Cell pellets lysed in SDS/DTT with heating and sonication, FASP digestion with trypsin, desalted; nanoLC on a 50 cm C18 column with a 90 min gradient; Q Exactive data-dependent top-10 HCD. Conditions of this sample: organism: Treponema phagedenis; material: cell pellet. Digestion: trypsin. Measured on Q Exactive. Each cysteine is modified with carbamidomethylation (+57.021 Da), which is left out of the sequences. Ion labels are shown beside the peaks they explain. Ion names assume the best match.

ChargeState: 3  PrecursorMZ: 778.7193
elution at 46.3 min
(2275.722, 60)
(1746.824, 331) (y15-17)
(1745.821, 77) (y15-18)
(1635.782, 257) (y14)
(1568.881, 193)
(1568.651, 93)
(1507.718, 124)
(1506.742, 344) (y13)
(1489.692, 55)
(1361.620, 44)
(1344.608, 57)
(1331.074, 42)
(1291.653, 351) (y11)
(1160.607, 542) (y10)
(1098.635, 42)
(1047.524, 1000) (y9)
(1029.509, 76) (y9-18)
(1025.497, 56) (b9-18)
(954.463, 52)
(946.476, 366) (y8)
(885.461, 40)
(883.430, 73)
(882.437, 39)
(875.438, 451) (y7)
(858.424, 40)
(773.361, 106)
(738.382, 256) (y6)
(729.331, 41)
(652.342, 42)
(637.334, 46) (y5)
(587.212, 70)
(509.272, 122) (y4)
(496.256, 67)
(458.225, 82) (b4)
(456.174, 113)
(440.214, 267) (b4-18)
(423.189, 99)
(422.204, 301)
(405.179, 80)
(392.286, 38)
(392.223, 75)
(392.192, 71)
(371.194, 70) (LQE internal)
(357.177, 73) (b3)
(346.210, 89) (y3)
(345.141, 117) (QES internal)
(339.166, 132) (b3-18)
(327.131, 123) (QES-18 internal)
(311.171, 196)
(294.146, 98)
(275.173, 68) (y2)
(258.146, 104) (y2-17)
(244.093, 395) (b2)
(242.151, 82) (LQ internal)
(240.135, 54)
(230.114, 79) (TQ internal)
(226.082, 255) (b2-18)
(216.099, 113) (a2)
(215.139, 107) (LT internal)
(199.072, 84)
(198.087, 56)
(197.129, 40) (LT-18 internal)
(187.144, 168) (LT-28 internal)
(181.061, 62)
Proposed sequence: ENLTLQESQMITAHTQYAQK
Assignment confidence: 0.99
Mods: none; Monoisotopic mass: 2333.1322 Da; Share of listed intensity explained: 72%; Observed mass: 2333.136 Da; Stretches of unproven order: E1-N2, L5-Q6, S8-Q9, Q19-K20